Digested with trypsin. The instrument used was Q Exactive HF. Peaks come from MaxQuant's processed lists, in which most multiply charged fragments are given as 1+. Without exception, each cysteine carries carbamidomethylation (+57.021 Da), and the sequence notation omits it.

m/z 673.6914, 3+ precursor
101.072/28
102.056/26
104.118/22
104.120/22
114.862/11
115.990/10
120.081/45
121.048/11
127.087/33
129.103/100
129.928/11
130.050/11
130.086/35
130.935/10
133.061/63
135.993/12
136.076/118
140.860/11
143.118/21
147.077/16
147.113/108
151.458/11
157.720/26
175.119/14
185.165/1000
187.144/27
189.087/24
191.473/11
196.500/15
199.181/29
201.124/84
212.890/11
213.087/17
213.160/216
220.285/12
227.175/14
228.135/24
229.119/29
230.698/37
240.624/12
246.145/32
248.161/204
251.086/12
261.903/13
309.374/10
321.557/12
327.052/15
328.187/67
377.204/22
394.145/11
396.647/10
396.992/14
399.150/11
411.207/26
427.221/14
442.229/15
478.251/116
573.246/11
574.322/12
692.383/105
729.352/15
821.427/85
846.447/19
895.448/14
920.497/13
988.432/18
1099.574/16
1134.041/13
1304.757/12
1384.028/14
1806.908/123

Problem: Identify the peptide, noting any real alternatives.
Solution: VIDLTRNEGTVETLTETK
Confidence: 0.99

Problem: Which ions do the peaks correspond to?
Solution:
m/z 147.11: y1
m/z 248.16: y2
m/z 377.20: y3
m/z 478.25: y4
m/z 692.38: y6
m/z 821.43: y7
m/z 920.50: y8
m/z 846.45: y15++
m/z 1806.91: y16
m/z 213.16: b2
m/z 328.19: b3
m/z 1099.57: b10
m/z 129.10: y1-H2O
m/z 130.09: y1-NH3
m/z 895.45: y16-NH3++
m/z 185.17: a2
m/z 201.12: internal TV
m/z 229.12: internal ID
m/z 102.06: imm. E

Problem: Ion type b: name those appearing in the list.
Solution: b2, b3 and b10.